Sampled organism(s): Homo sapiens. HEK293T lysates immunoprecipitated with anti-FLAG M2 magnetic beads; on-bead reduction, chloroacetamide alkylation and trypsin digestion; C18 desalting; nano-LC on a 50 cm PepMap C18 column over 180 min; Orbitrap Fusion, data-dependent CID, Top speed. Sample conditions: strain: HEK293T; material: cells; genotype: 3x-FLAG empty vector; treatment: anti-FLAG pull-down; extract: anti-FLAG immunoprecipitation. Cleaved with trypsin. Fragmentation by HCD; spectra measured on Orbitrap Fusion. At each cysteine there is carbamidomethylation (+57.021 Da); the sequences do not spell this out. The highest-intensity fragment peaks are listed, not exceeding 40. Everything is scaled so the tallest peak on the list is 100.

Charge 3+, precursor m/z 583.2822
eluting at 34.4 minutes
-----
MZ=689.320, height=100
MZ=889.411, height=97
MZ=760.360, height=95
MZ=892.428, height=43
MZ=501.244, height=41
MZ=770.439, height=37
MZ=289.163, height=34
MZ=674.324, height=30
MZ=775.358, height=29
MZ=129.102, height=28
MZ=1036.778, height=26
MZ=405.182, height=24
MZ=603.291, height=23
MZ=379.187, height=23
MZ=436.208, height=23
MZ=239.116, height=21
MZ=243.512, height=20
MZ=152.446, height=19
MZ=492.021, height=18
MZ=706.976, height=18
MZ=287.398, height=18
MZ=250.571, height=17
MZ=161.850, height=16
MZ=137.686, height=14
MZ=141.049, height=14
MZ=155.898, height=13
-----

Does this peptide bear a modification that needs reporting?
No reportable modification.

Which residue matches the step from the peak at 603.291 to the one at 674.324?
Taking the difference yields 71.033, in agreement with alanine (A), residue mass 71.037.

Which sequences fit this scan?
RQSSGSATNVASTPDNR
How sure: 99%

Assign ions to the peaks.
289.163 y2, 379.187 b8-H2O²⁺, 436.208 b9-H2O²⁺, 501.244 y4, 603.291 b6, 674.324 b7, 689.320 y6, 760.360 y7, 775.358 b8, 889.411 b9

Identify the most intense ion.
The ion y6 gives the peak at m/z 689.320; it corresponds to the last 6 residues (STPDNR), charge 1+.

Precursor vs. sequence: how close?
Referenced to the computed m/z of 583.2821, the error is +0.2 ppm.